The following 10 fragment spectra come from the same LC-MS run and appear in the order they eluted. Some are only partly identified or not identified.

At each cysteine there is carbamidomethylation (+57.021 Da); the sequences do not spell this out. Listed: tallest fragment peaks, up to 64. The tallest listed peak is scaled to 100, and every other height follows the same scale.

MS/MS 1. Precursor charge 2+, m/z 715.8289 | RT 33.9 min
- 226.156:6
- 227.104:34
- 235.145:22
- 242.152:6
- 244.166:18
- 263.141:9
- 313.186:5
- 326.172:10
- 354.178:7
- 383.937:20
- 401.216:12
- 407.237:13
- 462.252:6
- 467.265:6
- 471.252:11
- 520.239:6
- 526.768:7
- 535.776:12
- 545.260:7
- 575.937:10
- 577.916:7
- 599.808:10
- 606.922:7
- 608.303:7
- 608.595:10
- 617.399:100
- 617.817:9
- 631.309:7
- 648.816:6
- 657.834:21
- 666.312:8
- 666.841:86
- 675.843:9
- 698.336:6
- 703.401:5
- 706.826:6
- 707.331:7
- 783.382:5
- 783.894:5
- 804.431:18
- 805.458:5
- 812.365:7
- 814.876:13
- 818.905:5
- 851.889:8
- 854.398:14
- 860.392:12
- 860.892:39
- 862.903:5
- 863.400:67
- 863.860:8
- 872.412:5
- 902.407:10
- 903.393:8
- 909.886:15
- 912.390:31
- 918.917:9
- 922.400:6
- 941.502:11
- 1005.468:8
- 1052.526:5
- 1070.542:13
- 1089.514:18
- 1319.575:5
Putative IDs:
  VYEHTSRFS(ph)PK 0.85
  VYEHTS(ph)RFSPK 0.10
The peaks do not settle the modification site.
Fragment matches (first sequence):
* 226.156 = y2-H2O
* 235.145 = a2
* 244.166 = y2
* 263.141 = b2
* 313.186 = y3-H3PO4
* 471.252 = y8-H3PO4^2
* 520.239 = y8^2
* 535.776 = y9-H3PO4^2
* 545.260 = b9-H3PO4^2
* 666.841 = precursor-H3PO4^2
* 703.401 = y6-H3PO4
* 706.826 = precursor-H2O^2
* 707.331 = precursor-H2O^2+i
* 804.431 = y7-H3PO4
* 902.407 = y7
* 941.502 = y8-H3PO4
* 1070.542 = y9-H3PO4
* 1089.514 = b9-H3PO4

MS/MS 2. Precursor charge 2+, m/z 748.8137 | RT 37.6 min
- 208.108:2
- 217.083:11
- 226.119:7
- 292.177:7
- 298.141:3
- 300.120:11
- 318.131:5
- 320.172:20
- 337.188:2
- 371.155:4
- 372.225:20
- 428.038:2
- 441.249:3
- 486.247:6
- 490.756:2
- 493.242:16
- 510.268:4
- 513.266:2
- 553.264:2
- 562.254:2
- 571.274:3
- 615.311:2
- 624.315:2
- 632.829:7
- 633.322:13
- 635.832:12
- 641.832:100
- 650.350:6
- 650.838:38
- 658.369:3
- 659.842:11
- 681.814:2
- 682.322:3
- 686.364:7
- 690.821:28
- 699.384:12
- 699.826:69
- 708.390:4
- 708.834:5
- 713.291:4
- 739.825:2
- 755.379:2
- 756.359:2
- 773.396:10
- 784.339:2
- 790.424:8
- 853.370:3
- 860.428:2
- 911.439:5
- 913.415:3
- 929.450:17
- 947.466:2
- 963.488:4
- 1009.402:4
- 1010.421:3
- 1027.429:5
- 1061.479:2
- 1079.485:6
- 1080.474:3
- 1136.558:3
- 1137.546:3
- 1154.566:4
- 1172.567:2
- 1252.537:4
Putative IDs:
  RYPS(ph)SISSS(ph)PQK 0.85
  RYPSS(ph)ISSS(ph)PQK 0.10
The peaks do not settle the modification site.
Fragment matches (first sequence):
* 292.177 = a2
* 320.172 = b2
* 372.225 = y3
* 441.249 = y4-H3PO4
* 486.247 = b4-H3PO4
* 615.311 = y6-H3PO4
* 686.364 = b6-H3PO4
* 699.826 = precursor-H3PO4^2
* 713.291 = y6
* 773.396 = b7-H3PO4
* 784.339 = b6
* 853.370 = b7-H2O
* 860.428 = b8-H3PO4
* 913.415 = y8
* 1027.429 = b9-H3PO4
* 1079.485 = y10-H3PO4
* 1252.537 = b11-H3PO4

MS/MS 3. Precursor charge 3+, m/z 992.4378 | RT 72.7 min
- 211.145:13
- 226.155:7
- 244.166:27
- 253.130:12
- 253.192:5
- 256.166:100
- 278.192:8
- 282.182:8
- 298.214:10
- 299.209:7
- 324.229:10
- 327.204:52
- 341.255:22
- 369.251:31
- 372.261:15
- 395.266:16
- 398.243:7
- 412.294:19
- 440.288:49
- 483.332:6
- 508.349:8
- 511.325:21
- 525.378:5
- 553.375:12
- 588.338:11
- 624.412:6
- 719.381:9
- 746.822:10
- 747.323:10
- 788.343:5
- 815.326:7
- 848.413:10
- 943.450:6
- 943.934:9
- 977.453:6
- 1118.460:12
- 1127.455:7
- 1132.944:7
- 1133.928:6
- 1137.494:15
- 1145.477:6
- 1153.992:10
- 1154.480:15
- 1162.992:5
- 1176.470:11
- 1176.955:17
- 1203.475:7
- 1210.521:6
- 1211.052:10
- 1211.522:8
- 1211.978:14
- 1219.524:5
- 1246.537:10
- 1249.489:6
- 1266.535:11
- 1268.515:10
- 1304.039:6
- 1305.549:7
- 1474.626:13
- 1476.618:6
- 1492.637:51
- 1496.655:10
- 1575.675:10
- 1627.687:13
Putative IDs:
  LAALALASSENSSST(ph)PEECEEMSEKPK 0.80
  something else 0.20
Fragment matches:
* 226.155 = y2-H2O
* 244.166 = y2
* 256.166 = b3
* 298.214 = LAL internal
* 327.204 = AALA internal
* 341.255 = a4
* 369.251 = b4
* 372.261 = y3
* 412.294 = a5
* 440.288 = b5
* 525.378 = a6
* 553.375 = b6
* 588.338 = y5
* 624.412 = b7
* 719.381 = y6
* 746.822 = y12^2
* 747.323 = y12^2+i
* 788.343 = y13-H3PO4^2
* 848.413 = y7
* 977.453 = y8
* 1127.455 = y20-H3PO4^2
* 1132.944 = y19^2
* 1137.494 = y9
* 1162.992 = y21-H3PO4^2
* 1176.470 = y20^2
* 1203.475 = y21-NH3^2
* 1211.978 = y21^2
* 1219.524 = y22-H3PO4^2
* 1266.535 = y10
* 1268.515 = y22^2
* 1304.039 = y23^2
* 1474.626 = y12-H2O
* 1492.637 = y12
* 1575.675 = y13-H3PO4

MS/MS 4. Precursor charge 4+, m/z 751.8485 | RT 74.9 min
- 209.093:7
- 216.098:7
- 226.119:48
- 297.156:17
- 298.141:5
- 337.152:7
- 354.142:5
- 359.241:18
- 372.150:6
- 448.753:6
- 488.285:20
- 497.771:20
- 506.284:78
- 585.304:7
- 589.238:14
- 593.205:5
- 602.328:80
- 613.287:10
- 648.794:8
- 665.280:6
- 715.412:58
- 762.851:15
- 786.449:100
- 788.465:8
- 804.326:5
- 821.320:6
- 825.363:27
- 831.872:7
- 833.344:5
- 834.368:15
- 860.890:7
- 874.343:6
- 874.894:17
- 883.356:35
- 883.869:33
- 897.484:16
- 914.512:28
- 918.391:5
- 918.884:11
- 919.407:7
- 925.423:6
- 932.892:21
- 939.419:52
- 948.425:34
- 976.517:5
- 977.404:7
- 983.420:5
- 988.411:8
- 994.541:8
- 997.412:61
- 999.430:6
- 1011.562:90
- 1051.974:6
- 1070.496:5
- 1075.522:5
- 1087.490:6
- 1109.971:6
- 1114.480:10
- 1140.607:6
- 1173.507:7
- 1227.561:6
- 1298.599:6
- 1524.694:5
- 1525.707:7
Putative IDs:
  TGGSS(ph)PEALHRPYGCDVEPQALNEAIR 0.65
  TGGS(ph)SPEALHRPYGCDVEPQALNEAIR 0.20
The peaks do not settle the modification site.
Fragment matches (first sequence):
* 216.098 = b3
* 226.119 = PQ internal
* 297.156 = PQA internal
* 298.141 = PEA internal
* 359.241 = y3
* 372.150 = b5-H3PO4
* 448.753 = y8-H2O^2
* 488.285 = y4
* 497.771 = y9-NH3^2
* 506.284 = y9^2
* 585.304 = y5-NH3
* 589.238 = b16^3
* 593.205 = PYGCD internal
* 602.328 = y5
* 665.280 = b18^3
* 715.412 = y6
* 786.449 = y7
* 834.368 = b16-H3PO4^2
* 874.343 = b16-H2O^2
* 883.356 = b16^2
* 897.484 = y8-NH3
* 914.512 = y8
* 932.892 = b17^2
* 948.425 = b18-H3PO4^2
* 988.411 = b18-H2O^2
* 994.541 = y9-NH3
* 997.412 = b18^2
* 1011.562 = y9
* 1075.522 = b11-H3PO4
* 1109.971 = b20^2
* 1140.607 = y10
* 1173.507 = b11

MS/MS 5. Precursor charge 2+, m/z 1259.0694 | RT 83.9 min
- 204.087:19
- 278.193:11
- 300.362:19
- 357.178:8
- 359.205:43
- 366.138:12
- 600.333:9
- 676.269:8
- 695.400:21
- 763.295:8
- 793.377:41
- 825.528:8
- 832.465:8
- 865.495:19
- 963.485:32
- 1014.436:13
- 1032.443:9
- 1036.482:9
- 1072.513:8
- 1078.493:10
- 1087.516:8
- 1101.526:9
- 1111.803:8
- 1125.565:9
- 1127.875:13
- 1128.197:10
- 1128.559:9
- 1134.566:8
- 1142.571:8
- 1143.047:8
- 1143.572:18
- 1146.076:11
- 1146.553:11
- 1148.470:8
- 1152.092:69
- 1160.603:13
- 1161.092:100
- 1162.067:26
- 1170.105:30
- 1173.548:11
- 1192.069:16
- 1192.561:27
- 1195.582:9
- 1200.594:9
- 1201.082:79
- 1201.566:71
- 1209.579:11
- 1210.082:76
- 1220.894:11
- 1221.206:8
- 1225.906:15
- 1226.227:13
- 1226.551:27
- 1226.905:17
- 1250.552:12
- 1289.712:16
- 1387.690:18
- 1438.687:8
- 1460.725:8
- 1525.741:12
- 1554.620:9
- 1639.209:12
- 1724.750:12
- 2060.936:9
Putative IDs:
  AGMSSNQSISS(ph)PVLDAVPRT(ph)PSR 0.75
  AGMSSNQSIS(ph)SPVLDAVPRT(ph)PSR 0.10
  something else 0.15
The peaks do not settle the modification site.
Fragment matches (first sequence):
* 359.205 = y3
* 676.269 = b7
* 695.400 = y6-H3PO4
* 763.295 = b8
* 793.377 = y6
* 865.495 = y8-H3PO4
* 963.485 = y8
* 1032.443 = b11-H3PO4
* 1078.493 = y9
* 1210.082 = precursor-H3PO4^2
* 1250.552 = precursor-NH3^2
* 1289.712 = y12-H3PO4
* 1387.690 = y12
* 1554.620 = b15
* 1724.750 = b17
* 2060.936 = b20-H3PO4

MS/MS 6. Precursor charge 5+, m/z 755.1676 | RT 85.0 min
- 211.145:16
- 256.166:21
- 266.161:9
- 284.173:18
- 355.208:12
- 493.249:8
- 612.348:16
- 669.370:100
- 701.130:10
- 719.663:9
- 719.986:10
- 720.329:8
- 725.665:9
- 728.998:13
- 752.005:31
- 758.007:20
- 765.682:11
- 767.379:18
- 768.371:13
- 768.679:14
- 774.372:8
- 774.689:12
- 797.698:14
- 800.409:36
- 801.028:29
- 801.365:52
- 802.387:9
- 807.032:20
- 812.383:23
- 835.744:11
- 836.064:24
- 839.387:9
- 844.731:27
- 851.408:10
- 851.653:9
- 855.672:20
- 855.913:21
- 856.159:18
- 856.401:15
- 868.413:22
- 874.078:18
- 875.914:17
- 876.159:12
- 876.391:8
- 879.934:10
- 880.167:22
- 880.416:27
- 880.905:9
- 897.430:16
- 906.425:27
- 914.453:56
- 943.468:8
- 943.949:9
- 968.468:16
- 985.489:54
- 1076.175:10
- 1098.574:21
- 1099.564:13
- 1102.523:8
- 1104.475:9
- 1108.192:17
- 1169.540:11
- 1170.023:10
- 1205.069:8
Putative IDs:
  AAIPPPVYEEQDRPRS(ph)PTGPSNSFLANMGGTVAHK 0.85
  something else 0.15
Fragment matches:
* 256.166 = b3
* 266.161 = y2-H2O
* 284.173 = y2
* 355.208 = y3
* 493.249 = y10^2
* 612.348 = y6
* 669.370 = y7
* 767.379 = y15^2
* 800.409 = y8
* 897.430 = y9-NH3
* 914.453 = y9
* 943.468 = y19^2
* 943.949 = b16^2
* 968.468 = y10-NH3
* 985.489 = y10
* 1098.574 = y11
* 1108.192 = y30^3

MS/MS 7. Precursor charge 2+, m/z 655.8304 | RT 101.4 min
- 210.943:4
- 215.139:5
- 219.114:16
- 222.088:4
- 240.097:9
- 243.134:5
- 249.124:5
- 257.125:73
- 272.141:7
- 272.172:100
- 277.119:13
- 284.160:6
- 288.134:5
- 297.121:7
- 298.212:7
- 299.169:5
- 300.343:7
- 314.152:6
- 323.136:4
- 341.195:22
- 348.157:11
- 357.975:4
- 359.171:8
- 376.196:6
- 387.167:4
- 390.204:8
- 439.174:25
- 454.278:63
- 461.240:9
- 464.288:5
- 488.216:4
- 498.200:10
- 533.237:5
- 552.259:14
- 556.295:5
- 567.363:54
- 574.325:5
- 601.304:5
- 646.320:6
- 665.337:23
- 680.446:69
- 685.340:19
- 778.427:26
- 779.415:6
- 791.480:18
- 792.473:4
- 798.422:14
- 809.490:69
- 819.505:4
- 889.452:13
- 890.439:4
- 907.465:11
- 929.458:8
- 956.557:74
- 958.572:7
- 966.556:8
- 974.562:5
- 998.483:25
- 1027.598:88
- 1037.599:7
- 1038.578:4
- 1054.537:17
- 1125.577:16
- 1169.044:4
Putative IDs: unknown

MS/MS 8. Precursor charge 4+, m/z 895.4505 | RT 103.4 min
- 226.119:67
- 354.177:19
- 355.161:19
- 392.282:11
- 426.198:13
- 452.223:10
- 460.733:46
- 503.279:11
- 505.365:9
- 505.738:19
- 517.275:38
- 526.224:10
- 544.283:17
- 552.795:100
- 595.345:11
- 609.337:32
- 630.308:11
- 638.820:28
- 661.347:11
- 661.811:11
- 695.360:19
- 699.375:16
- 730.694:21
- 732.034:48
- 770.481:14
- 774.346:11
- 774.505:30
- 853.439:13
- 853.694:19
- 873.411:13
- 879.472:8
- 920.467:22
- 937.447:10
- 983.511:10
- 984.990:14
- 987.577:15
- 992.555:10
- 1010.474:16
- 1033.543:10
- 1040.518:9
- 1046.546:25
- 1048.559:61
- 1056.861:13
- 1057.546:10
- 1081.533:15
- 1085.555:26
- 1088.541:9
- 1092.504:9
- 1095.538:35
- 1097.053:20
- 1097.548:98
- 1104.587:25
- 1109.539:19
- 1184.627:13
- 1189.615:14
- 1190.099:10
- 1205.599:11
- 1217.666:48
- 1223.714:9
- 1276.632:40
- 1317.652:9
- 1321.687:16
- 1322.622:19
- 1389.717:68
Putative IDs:
  GDPQQQSITHIAIPQEAYNAVHVSGS(ph)PTALAAVK 0.40
  GDPQQQSITHIAIPQEAYNAVHVS(ph)GSPTALAAVK 0.20
  something else 0.40
The peaks do not settle the modification site.
Fragment matches (first sequence):
* 354.177 = PQQ internal
* 355.161 = PQE internal
* 426.198 = PQEA internal
* 460.733 = y9-NH3^2
* 526.224 = b5
* 630.308 = b12-NH3^2
* 638.820 = b12^2
* 695.360 = b13^2
* 730.694 = y21^3
* 770.481 = y8
* 937.447 = b9-H2O
* 1046.546 = y21-H3PO4^2
* 1081.533 = y11
* 1092.504 = b10
* 1095.538 = y21^2
* 1205.599 = b11
* 1276.632 = b12
* 1317.652 = y13
* 1389.717 = b13

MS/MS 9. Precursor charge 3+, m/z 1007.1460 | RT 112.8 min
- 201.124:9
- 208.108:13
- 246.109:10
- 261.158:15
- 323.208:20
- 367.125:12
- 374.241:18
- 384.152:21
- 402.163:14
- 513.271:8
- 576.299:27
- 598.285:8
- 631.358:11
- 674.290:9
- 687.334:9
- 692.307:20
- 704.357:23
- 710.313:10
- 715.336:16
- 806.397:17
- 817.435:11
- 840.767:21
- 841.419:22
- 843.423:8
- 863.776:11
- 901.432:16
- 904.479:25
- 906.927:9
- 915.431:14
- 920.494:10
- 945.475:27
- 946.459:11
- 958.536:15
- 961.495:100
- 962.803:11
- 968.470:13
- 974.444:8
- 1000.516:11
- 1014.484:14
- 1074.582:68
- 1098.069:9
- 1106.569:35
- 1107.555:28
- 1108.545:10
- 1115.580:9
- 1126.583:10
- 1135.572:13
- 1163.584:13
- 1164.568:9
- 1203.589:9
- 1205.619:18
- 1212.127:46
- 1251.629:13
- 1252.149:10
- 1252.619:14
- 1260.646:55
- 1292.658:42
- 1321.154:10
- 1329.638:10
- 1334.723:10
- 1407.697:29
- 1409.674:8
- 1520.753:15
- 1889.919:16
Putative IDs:
  TGSSS(ph)PPGGPPKPGSQLDSMLGSLQSDLNK 0.70
  TGSS(ph)SPPGGPPKPGSQLDSMLGSLQSDLNK 0.25
The peaks do not settle the modification site.
Fragment matches (first sequence):
* 201.124 = SL internal
* 246.109 = b3
* 261.158 = y2
* 323.208 = PPK internal
* 374.241 = y3
* 402.163 = b5-H3PO4
* 576.299 = y5
* 598.285 = PGSQLD internal
* 687.334 = y6-NH3
* 704.357 = y6
* 710.313 = b9-H3PO4
* 817.435 = y7
* 904.479 = y8
* 945.475 = y18^2
* 961.495 = y9
* 1000.516 = y19-H2O^2
* 1074.582 = y10
* 1098.069 = y21-NH3^2
* 1106.569 = y21^2
* 1126.583 = y22-NH3^2
* 1163.584 = y23^2
* 1203.589 = y24-NH3^2
* 1205.619 = y11
* 1212.127 = y24^2
* 1251.629 = y25-H2O^2
* 1252.149 = y25-NH3^2
* 1260.646 = y25^2
* 1292.658 = y12
* 1407.697 = y13
* 1520.753 = y14
* 1889.919 = y18

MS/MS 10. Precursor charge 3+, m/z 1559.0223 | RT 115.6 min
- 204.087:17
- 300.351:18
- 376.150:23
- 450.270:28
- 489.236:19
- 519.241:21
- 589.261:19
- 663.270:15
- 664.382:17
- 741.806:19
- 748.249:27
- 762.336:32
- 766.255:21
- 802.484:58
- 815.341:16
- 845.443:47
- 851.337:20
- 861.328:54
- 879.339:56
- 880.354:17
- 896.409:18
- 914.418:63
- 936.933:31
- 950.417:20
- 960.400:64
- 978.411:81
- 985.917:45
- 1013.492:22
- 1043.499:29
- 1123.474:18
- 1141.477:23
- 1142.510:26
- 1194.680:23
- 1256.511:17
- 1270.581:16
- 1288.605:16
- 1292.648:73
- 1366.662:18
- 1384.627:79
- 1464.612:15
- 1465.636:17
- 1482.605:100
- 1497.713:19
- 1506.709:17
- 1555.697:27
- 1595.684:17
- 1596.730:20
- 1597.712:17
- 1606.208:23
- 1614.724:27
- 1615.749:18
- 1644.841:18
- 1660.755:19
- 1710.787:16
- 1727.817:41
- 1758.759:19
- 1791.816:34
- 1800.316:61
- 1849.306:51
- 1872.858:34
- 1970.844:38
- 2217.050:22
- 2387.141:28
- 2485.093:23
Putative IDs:
  SESGEEM(ox)LVPFQDTPVEVEQNTELPDYLPEDES(ph)PTKEQDK 0.90
Fragment matches:
* 376.150 = PDY internal
* 489.236 = EM(ox)LV internal
* 519.241 = y4
* 589.261 = PFQDT internal
* 741.806 = y12^2
* 748.249 = b7-H2O
* 766.255 = b7
* 815.341 = b8-CH4SO
* 845.443 = y7
* 861.328 = b8-H2O
* 879.339 = b8
* 914.418 = b9-CH4SO
* 936.933 = y16-H3PO4^2
* 950.417 = a9
* 960.400 = b9-H2O
* 978.411 = b9
* 985.917 = y16^2
* 1043.499 = y9-H3PO4
* 1123.474 = y9-H2O
* 1141.477 = y9
* 1256.511 = y10
* 1384.627 = y12-H3PO4
* 1464.612 = y12-H2O
* 1465.636 = b13
* 1482.605 = y12
* 1497.713 = y13-H3PO4
* 1595.684 = y13
* 1596.730 = y27-H2O^2
* 1660.755 = y14-H3PO4
* 1758.759 = y14
* 1791.816 = y30-H2O^2
* 1800.316 = y31-H3PO4^2
* 1849.306 = y31^2
* 1872.858 = y16-H3PO4
* 1970.844 = y16

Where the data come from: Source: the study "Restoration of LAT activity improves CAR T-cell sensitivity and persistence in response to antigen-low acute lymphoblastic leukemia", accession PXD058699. The sample derives from Homo sapiens. Conditions of this sample: strain: Jurkat (CD22BBz CAR clone) co-incubated with NALM6; material: cells; time: 15 min co-incubation; extract: phosphopeptides (TiO2 and Fe-NTA enrichment); fraction: high pH fraction 11. Proteins were proteolysed with trypsin. Instrument = Q Exactive HF-X; fragmentation = HCD.